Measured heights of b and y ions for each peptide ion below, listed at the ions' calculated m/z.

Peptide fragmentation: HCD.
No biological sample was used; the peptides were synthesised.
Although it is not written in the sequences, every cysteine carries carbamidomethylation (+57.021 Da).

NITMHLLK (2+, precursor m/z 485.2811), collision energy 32
[147.113,23] [y1]
[228.134,32] [b2]
[255.674,1] [y4^2+]
[260.197,12] [y2]
[299.144,1] [b5^2+]
[321.194,1] [y5^2+]
[329.182,6] [b3]
[355.686,1] [b6^2+]
[371.718,9] [y6^2+]
[373.281,14] [y3]
[428.260,11] [y7^2+]
[460.222,1] [b4]
[510.340,21] [y4]
[641.380,17] [y5]
[710.365,4] [b6]
[742.428,100] [y6]
[823.449,2] [b7]
[855.512,3] [y7]

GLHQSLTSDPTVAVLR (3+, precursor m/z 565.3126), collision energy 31
[171.113,20] [b2]
[175.119,21] [y1]
[288.203,10] [y2]
[308.172,19] [b3]
[369.201,17] [b7^2+]
[378.242,92] [y7^2+]
[387.271,25] [y3]
[436.230,16] [b4]
[458.309,100] [y4]
[470.230,7] [b9^2+]
[523.262,20] [b5]
[557.377,66] [y5]
[569.280,14] [b11^2+]
[618.815,5] [b12^2+]
[636.346,23] [b6]
[658.425,51] [y6]
[755.477,91] [y7]
[824.426,9] [b8]
[870.504,6] [y8]
[939.453,52] [b9]
[957.536,7] [y9]
[1137.553,4] [b11]

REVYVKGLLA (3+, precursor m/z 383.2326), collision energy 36
[203.139,8] [y2]
[286.151,36] [b2]
[385.219,51] [b3]
[416.737,50] [b7^2+]
[473.279,17] [b8^2+]
[501.340,9] [y5]
[548.283,100] [b4]
[647.351,87] [b5]
[775.446,45] [b6]
[832.468,16] [b7]

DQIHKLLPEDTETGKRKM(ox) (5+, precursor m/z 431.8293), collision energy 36
[166.053,25] [y1]
[225.628,1] [y3^2+]
[244.093,50] [b2]
[246.143,2] [y6^3+]
[289.676,3] [y4^2+]
[294.148,8] [y2]
[311.669,1] [b5^2+]
[315.855,4] [b8^3+]
[318.187,24] [y5^2+]
[322.839,3] [y8^3+]
[357.177,4] [b3]
[358.870,1] [b9^3+]
[368.211,13] [b6^2+]
[368.710,100] [y6^2+]
[433.232,44] [y7^2+]
[436.547,7] [y11^3+]
[450.249,9] [y3]
[474.242,4] [y12^3+]
[483.755,46] [y8^2+]
[494.236,13] [b4]
[537.801,12] [b9^2+]
[541.269,38] [y9^2+]
[578.344,5] [y4]
[595.314,8] [b10^2+]
[605.790,6] [y10^2+]
[622.331,11] [b5]
[635.366,18] [y5]
[654.317,3] [y11^2+]
[735.415,15] [b6]
[736.413,18] [y6]
[848.499,9] [b7]
[865.456,3] [y7]

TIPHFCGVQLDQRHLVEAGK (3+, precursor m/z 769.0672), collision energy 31
[147.113,13] [y1]
[204.134,6] [y2]
[215.139,15] [b2]
[275.171,23] [y3]
[404.214,13] [y4]
[503.282,6] [y5]
[519.296,50] [y9^2+]
[775.426,17] [y14^2+]
[855.441,33] [y15^2+]
[928.975,100] [y16^2+]
[997.505,28] [y17^2+]
[1046.031,75] [y18^2+]

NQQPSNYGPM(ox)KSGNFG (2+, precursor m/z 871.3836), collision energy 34
[223.108,12] [y2]
[243.109,100] [b2]
[371.167,48] [b3]
[481.204,2] [y5]
[609.299,23] [y6]
[631.285,4] [b11^2+]
[686.304,5] [y13^2+]
[832.358,3] [b7]
[853.387,18] [y8]
[910.409,20] [y9]
[1073.472,9] [y10]
[1187.515,4] [y11]
[1274.547,4] [y12]
[1371.600,29] [y13]